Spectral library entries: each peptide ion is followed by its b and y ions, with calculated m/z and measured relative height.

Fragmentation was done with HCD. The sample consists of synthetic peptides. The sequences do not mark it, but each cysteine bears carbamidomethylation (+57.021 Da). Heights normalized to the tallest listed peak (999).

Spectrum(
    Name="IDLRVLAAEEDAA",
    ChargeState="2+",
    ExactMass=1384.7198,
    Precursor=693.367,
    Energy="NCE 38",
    peaks={161.0921: (679, "y2"), 229.1183: (230, "b2"), 276.1190: (80, "y3"), 342.2024: (20, "b3"), 355.7316: (50, "b6++"), 391.2502: (90, "b7++"), 405.1616: (30, "y4"), 426.7687: (60, "b8++"), 491.2900: (50, "b9++"), 498.3035: (370, "b4"), 597.3719: (280, "b5"), 710.4559: (659, "b6"), 781.4930: (909, "b7"), 852.5302: (999, "b8"), 981.5728: (779, "b9"), 1044.5320: (10, "y10"), 1110.6154: (160, "b10"), 1157.6161: (30, "y11"), 1225.6423: (420, "b11"), 1272.6431: (20, "y12")}
)

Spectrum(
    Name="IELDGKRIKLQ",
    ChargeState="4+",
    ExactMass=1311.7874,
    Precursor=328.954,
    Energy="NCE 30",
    peaks={147.0764: (340, "y1"), 243.1339: (80, "b2"), 260.1605: (110, "y2"), 281.5239: (60, "y7+++"), 319.8662: (90, "y8+++"), 329.2239: (50, "y5++"), 357.5609: (20, "y9+++"), 388.2554: (30, "y3"), 393.2714: (40, "y6++"), 421.7822: (440, "y7++"), 479.2956: (999, "y8++"), 501.3395: (20, "y4"), 527.3244: (40, "b9++"), 535.8376: (70, "y9++"), 657.4406: (20, "y5"), 957.5840: (20, "y8")}
)

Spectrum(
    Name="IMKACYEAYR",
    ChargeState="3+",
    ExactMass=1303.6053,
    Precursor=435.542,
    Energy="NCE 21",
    peaks={175.1190: (20, "y1"), 245.1318: (30, "b2"), 338.1823: (30, "y2"), 409.2194: (140, "y3"), 448.7039: (30, "b7++"), 530.7477: (380, "y8++"), 538.2620: (80, "y4"), 596.2679: (999, "y9++"), 604.2946: (10, "b5"), 701.3253: (30, "y5"), 861.3560: (20, "y6"), 932.3931: (90, "y7")}
)

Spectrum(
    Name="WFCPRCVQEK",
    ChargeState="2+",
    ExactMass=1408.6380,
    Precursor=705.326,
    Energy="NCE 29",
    peaks={147.1128: (444, "y1"), 276.1554: (333, "y2"), 334.1550: (333, "b2"), 494.1856: (333, "b3"), 538.7524: (555, "y8++"), 612.2866: (444, "y9++"), 916.4669: (888, "y7"), 1006.4386: (333, "b7"), 1076.4976: (999, "y8"), 1134.4972: (555, "b8"), 1223.5659: (333, "y9"), 1263.5398: (444, "b9")}
)

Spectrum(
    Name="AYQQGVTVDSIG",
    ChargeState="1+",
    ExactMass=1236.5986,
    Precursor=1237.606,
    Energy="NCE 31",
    peaks={235.1077: (386, "b2"), 363.1663: (840, "b3"), 491.2249: (443, "b4"), 548.2463: (999, "b5"), 591.2985: (114, "y6"), 647.3148: (726, "b6"), 748.3624: (465, "b7"), 847.4308: (193, "b8"), 875.4469: (57, "y9"), 962.4578: (102, "b9")}
)

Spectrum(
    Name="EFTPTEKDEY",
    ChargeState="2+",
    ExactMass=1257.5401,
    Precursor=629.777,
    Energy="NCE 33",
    peaks={182.0812: (420, "y1"), 277.1183: (480, "b2"), 378.1660: (80, "b3"), 441.1980: (619, "y7++"), 491.7218: (90, "y8++"), 554.2457: (400, "y4"), 683.2883: (230, "y5"), 784.3359: (400, "y6"), 881.3887: (999, "y7"), 982.4364: (210, "y8")}
)

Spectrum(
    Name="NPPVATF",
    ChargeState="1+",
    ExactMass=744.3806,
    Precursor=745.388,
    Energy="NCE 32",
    peaks={212.1030: (250, "b2"), 267.1339: (70, "y2"), 309.1557: (300, "b3"), 408.2242: (300, "b4"), 479.2613: (270, "b5"), 534.2922: (240, "y5"), 580.3090: (70, "b6"), 631.3450: (999, "y6")}
)

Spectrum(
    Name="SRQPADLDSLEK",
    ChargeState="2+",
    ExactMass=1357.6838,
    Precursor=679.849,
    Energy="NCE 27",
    peaks={147.1128: (500, "y1"), 244.1404: (166, "b2"), 276.1554: (500, "y2"), 372.1990: (166, "b3"), 389.2395: (83, "y3"), 442.2170: (83, "b8++"), 476.2715: (749, "y4"), 485.7331: (250, "b9++"), 540.2889: (83, "b5"), 591.2985: (83, "y5"), 655.3158: (916, "b6"), 704.3825: (416, "y6"), 768.3999: (166, "b7"), 883.4268: (999, "b8"), 970.4589: (583, "b9"), 987.4993: (250, "y9"), 1083.5430: (666, "b10"), 1115.5579: (83, "y10"), 1212.5854: (916, "b11")}
)

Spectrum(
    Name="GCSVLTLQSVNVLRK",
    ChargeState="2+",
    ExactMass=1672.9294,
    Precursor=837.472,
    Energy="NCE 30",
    peaks={147.1128: (50, "y1"), 218.0594: (160, "b2"), 303.2139: (100, "y2"), 305.0914: (240, "b3"), 404.1598: (160, "b4"), 416.2980: (130, "y3"), 515.3664: (70, "y4"), 517.2439: (100, "b5"), 528.8298: (10, "y9++"), 579.3537: (120, "y10++"), 618.2916: (100, "b6"), 629.4093: (220, "y5"), 635.8957: (220, "y11++"), 685.4299: (100, "y12++"), 728.4777: (140, "y6"), 728.9459: (200, "y13++"), 731.3756: (80, "b7"), 808.9612: (10, "y14++"), 815.5098: (549, "y7"), 859.4342: (30, "b8"), 943.5684: (769, "y8"), 1056.6523: (569, "y9"), 1157.7001: (999, "y10"), 1270.7842: (609, "y11"), 1369.8525: (60, "y12"), 1456.8846: (90, "y13")}
)

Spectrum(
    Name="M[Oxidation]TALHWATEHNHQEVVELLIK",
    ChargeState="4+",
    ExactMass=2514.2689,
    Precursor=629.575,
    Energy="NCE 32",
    peaks={147.1128: (999, "y1"), 249.0903: (350, "b2"), 260.1969: (739, "y2"), 285.6389: (80, "b5++"), 320.1275: (80, "b3"), 357.7416: (80, "y6++"), 373.2809: (320, "y3"), 414.1971: (80, "b7++"), 433.2115: (310, "b4"), 486.3650: (390, "y4"), 486.9403: (70, "y12+++"), 568.2512: (320, "b14+++"), 570.2704: (190, "b5"), 587.3161: (440, "y15+++"), 601.2740: (240, "b15+++"), 604.3559: (300, "y10++"), 615.4076: (679, "y5"), 649.3425: (220, "y16+++"), 654.7932: (190, "b11++"), 661.3774: (120, "y11++"), 677.3110: (370, "b17+++"), 695.0288: (669, "y17+++"), 714.4760: (939, "y6"), 723.3226: (140, "b12++"), 729.9068: (330, "y12++"), 732.7235: (220, "y18+++"), 756.4026: (639, "y19+++"), 790.0851: (410, "y20+++"), 794.4281: (280, "y13++"), 813.5444: (529, "y7"), 844.9520: (639, "y14++"), 851.8732: (190, "b14++"), 880.4705: (689, "y15++"), 901.4073: (180, "b15++"), 973.5101: (669, "y16++"), 1015.4629: (420, "b17++"), 1042.0397: (110, "y17++"), 1070.6456: (200, "y9"), 1072.0049: (90, "b18++"), 1098.5817: (90, "y18++"), 1207.7045: (110, "y10")}
)

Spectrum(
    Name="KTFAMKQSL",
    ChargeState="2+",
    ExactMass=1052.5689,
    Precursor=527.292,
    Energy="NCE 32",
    peaks={132.1019: (519, "y1"), 219.1339: (759, "y2"), 230.1499: (280, "b2"), 347.1925: (280, "y3"), 377.2183: (80, "b3"), 418.2284: (120, "b7++"), 448.2554: (80, "b4"), 461.7444: (320, "b8++"), 475.2875: (599, "y4"), 579.2960: (559, "b5"), 606.3279: (919, "y5"), 677.3651: (559, "y6"), 824.4335: (999, "y7"), 835.4495: (200, "b7"), 922.4815: (240, "b8"), 925.4811: (639, "y8")}
)

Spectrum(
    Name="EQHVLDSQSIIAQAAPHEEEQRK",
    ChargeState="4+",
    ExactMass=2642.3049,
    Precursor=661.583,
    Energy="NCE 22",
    peaks={465.2321: (44, "y12+++"), 469.2223: (44, "b8++"), 502.9268: (110, "y13+++"), 512.7383: (99, "b9++"), 526.7596: (44, "y8++"), 540.6215: (44, "y14+++"), 562.2782: (99, "y9++"), 569.2804: (121, "b10++"), 569.6322: (33, "y15+++"), 597.7968: (121, "y10++"), 607.3198: (11, "b5"), 612.3184: (11, "y16+++"), 625.8224: (110, "b11++"), 652.3254: (22, "b18+++"), 661.3409: (779, "b12++"), 661.8260: (999, "y11++"), 697.3445: (615, "y12++"), 722.3468: (11, "b6"), 725.3702: (11, "b13++"), 753.8866: (736, "y13++"), 760.8888: (22, "b14++"), 796.4073: (33, "b15++"), 809.3788: (11, "b7"), 810.4286: (99, "y14++"), 853.9446: (154, "y15++"), 937.4374: (33, "b8"), 1024.4694: (77, "b9"), 1052.5120: (11, "y8"), 1137.5535: (55, "b10")}
)